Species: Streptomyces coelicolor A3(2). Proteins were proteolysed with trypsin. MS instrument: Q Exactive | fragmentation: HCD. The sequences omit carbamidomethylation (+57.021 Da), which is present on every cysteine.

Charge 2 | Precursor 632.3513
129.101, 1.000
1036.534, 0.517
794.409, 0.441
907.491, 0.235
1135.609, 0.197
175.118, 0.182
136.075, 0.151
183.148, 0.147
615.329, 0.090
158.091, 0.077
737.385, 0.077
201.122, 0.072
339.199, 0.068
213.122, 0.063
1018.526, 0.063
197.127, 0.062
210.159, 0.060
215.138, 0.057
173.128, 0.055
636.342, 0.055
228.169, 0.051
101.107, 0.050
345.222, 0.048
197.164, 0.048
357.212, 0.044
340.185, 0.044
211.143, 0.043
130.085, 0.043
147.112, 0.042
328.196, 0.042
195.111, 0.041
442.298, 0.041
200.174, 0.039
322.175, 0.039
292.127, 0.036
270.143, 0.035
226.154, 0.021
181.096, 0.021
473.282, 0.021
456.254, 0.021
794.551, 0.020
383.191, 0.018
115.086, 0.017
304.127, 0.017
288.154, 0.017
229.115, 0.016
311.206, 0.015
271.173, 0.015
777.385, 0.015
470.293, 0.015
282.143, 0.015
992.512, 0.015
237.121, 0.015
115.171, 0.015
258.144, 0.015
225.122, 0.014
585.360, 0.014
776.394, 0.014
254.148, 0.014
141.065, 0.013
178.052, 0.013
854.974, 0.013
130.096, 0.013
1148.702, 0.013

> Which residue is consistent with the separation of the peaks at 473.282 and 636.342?
The two peaks differ by 163.060; this matches tyrosine (Y), residue mass 163.063.

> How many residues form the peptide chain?
11 residues in total.

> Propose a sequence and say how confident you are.
- KVEIGTYQGLR - 0.99

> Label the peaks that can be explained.
y1 175.118, y3 345.222, y4 473.282, y5 636.342, y6 737.385, y7 794.409, y8 907.491, y9 1036.534, y10 1135.609, b2 228.169, b3 357.212, b4 470.293, y1-17 158.091, y2-17 271.173, y3-17 328.196, y4-17 456.254, y7-18 776.394, y7-17 777.385, y9-18 1018.526, b2-18 210.159, b2-17 211.143, b3-18 339.199, b3-17 340.185, a1 101.107, a2 200.174, a4 442.298, internal VE-28 201.122, internal VE 229.115, internal YQ 292.127, immonium Y 136.075